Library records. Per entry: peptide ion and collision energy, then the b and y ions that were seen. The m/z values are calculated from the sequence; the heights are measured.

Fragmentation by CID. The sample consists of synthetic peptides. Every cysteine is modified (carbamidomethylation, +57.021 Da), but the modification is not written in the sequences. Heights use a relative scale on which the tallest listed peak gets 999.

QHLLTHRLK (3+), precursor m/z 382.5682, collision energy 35
147.113	36	y1
260.197	22	y2
266.125	19	b2
277.182	98	y4²⁺
297.174	9	b5²⁺
327.706	185	y5²⁺
365.703	8	b6²⁺
384.248	109	y6²⁺
416.298	25	y3
440.790	407	y7²⁺
443.754	25	b7²⁺
492.293	80	b4
500.296	999	b8²⁺
509.319	202	y8²⁺
553.357	45	y4
654.405	10	y5

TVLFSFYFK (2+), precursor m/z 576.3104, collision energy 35
201.123	181	b2
294.181	16	y2
302.660	1	y4²⁺
314.207	94	b3
346.176	1	y5²⁺
419.710	1	y6²⁺
457.245	20	y3
461.276	41	b4
476.252	116	y7²⁺
525.787	14	y8²⁺
548.308	30	b5
604.313	38	y4
691.345	173	y5
695.376	7	b6
838.413	321	y6
858.440	9	b7
951.497	999	y7
1005.508	10	b8
1050.566	4	y8

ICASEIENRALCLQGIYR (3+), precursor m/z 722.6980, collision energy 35
226.137	2	y3²⁺
274.122	65	b2
338.182	30	y2
345.159	29	b3
375.219	4	y6²⁺
432.191	10	b4
451.266	21	y3
455.234	13	y7²⁺
508.288	100	y4
511.776	12	y8²⁺
537.256	27	b9²⁺
547.295	5	y9²⁺
561.234	14	b5
572.774	66	b10²⁺
625.345	30	y10²⁺
629.316	66	b11²⁺
636.346	56	y5
674.318	24	b6
682.367	57	y11²⁺
709.332	49	b12²⁺
746.888	135	y12²⁺
749.430	46	y6
765.874	29	b13²⁺
803.360	157	b7
803.430	157	y13²⁺
829.903	85	b14²⁺
909.461	87	y7
911.467	318	y15²⁺
914.956	15	b16²⁺
917.403	5	b8
946.986	999	y16²⁺
996.487	7	b17²⁺
1022.545	31	y8
1073.504	8	b9
1093.582	12	y9
1144.542	13	b10
1249.683	2	y10
1257.626	19	b11
1417.656	2	b12
1530.740	2	b13

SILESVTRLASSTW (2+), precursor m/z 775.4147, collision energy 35
306.145	159	y2
314.207	9	b3
393.177	62	y3
443.250	9	b4
461.243	4	y8²⁺
480.209	286	y4
500.295	12	b9²⁺
510.777	4	y9²⁺
530.282	11	b5
535.814	43	b10²⁺
551.246	71	y5
554.293	6	y10²⁺
579.330	59	b11²⁺
618.815	8	y11²⁺
622.846	8	b12²⁺
629.350	29	b6
664.330	322	y6
673.370	69	b13²⁺
675.357	30	y12²⁺
730.398	30	b7
820.431	38	y7
886.499	147	b8
921.479	68	y8
999.583	171	b9
1020.547	16	y9
1070.620	999	b10
1107.579	23	y10
1157.652	261	b11
1236.622	12	y11
1244.684	168	b12
1345.732	70	b13
1349.706	4	y12

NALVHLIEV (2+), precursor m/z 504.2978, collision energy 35
186.087	75	b2
247.129	228	y2
268.153	1	b5²⁺
299.171	202	b3
324.695	4	b6²⁺
355.216	1	y6²⁺
360.213	25	y3
381.237	62	b7²⁺
398.240	47	b4
411.758	12	y7²⁺
445.758	857	b8²⁺
447.276	24	y8²⁺
473.297	30	y4
535.299	26	b5
610.356	88	y5
648.383	66	b6
709.424	320	y6
761.467	999	b7
822.508	265	y7
890.509	481	b8
893.545	9	y8

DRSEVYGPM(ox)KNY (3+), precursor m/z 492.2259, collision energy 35
182.081	207	y1
272.135	8	b2
286.131	2	y4²⁺
294.143	40	b5²⁺
296.124	23	y2
334.657	563	y5²⁺
359.167	17	b3
363.168	999	y6²⁺
375.674	293	b6²⁺
404.185	576	b7²⁺
424.219	90	y3
444.700	480	y7²⁺
452.712	24	b8²⁺
488.210	3	b4
526.229	94	b9²⁺
558.755	3	y9²⁺
571.254	22	y4
587.278	601	b5
590.277	203	b10²⁺
602.271	7	y10²⁺
668.307	433	y5
680.322	41	y11²⁺
725.329	419	y6
750.342	498	b6
807.363	272	b7
888.392	40	y7
1051.451	10	b9
1179.546	1	b10

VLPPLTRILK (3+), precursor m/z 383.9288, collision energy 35
147.113	1	y1
187.144	1	y3²⁺
213.160	230	b2
260.197	1	y2
310.213	1	b3
373.281	1	y3
420.787	6	y7²⁺
469.313	999	y8²⁺
502.337	1	b9²⁺
520.349	1	b5
525.855	13	y9²⁺
529.382	1	y4
621.397	1	b6
743.514	1	y6

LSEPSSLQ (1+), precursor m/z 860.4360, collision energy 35
260.160	9	y2
330.166	5	b3
347.193	21	y3
427.219	5	b4
434.225	51	y4
514.251	64	b5
531.277	999	y5
601.283	122	b6
660.320	158	y6
714.367	757	b7
747.352	12	y7

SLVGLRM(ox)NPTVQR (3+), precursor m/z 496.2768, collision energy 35
175.119	204	y1
201.123	220	b2
252.150	21	y4²⁺
300.192	200	b3
300.677	200	y5²⁺
303.178	65	y2
313.703	33	b6²⁺
357.213	57	b4
357.698	57	y6²⁺
387.221	506	b7²⁺
402.246	84	y3
431.216	133	y7²⁺
444.242	69	b8²⁺
470.297	181	b5
503.294	114	y4
509.267	60	y8²⁺
543.292	65	b10²⁺
565.809	40	y9²⁺
592.826	41	b11²⁺
594.319	450	y10²⁺
600.346	160	y5
626.398	76	b6
643.854	999	y11²⁺
700.396	34	y12²⁺
714.389	31	y6
773.434	54	b7
861.425	21	y7
887.477	27	b8
984.530	4	b9
1085.577	3	b10

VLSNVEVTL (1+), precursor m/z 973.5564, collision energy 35
300.192	3	b3
332.218	2	y3
414.235	56	b4
461.261	12	y4
513.303	171	b5
560.329	13	y5
642.346	370	b6
674.372	18	y6
741.414	999	b7
761.404	58	y7
842.462	455	b8
874.488	4	y8

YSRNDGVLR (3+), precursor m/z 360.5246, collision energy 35
144.605	17	y2²⁺
175.119	60	y1
194.139	16	y3²⁺
204.106	4	b3²⁺
251.103	48	b2
261.127	18	b4²⁺
280.164	10	y5²⁺
288.203	695	y2
318.640	196	b5²⁺
337.185	5	y6²⁺
347.151	69	b6²⁺
387.271	170	y3
396.685	74	b7²⁺
407.204	23	b3
415.236	288	y7²⁺
444.293	185	y4
453.227	4	b8²⁺
458.752	999	y8²⁺
521.247	21	b4
559.320	12	y5
636.274	17	b5
673.363	2	y6
693.295	63	b6
792.363	7	b7

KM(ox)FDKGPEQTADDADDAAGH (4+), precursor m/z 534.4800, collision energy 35
156.077	23	y1
178.090	5	y4²⁺
212.107	3	b3²⁺
213.098	71	y2
235.603	49	y5²⁺
274.139	3	b7³⁺
276.138	3	b2
284.135	301	y3
293.117	135	y6²⁺
317.153	1	b8³⁺
328.635	44	y7²⁺
333.668	3	b5²⁺
355.172	281	y4
362.178	3	b6²⁺
386.149	31	y8²⁺
393.522	10	b10³⁺
417.201	75	b11³⁺
423.206	3	b3
443.662	48	y9²⁺
455.543	16	b12³⁺
470.199	365	y5
475.226	26	b8²⁺
479.181	6	y10²⁺
517.565	969	b14³⁺
529.705	1	y11²⁺
538.233	7	b4
539.255	24	b9²⁺
555.907	152	b15³⁺
585.226	506	y6
589.779	115	b10²⁺
617.928	427	b17³⁺
620.594	8	y18³⁺
625.298	430	b11²⁺
641.607	128	b18³⁺
656.263	32	y7
658.255	13	y13²⁺
660.614	6	b19³⁺
666.328	3	b5
669.606	11	y19³⁺
682.811	243	b12²⁺
706.782	4	y14²⁺
723.349	8	b6
735.292	3	y15²⁺
740.325	999	b13²⁺
771.290	14	y8
775.843	562	b14²⁺
799.340	2	y16²⁺
820.402	1	b7
833.357	146	b15²⁺
856.853	1	y17²⁺
886.317	21	y9
890.870	157	b16²⁺
926.389	14	b17²⁺
930.388	2	y18²⁺
949.445	1	b8
957.354	1	y10
990.418	1	b19²⁺
1058.402	1	y11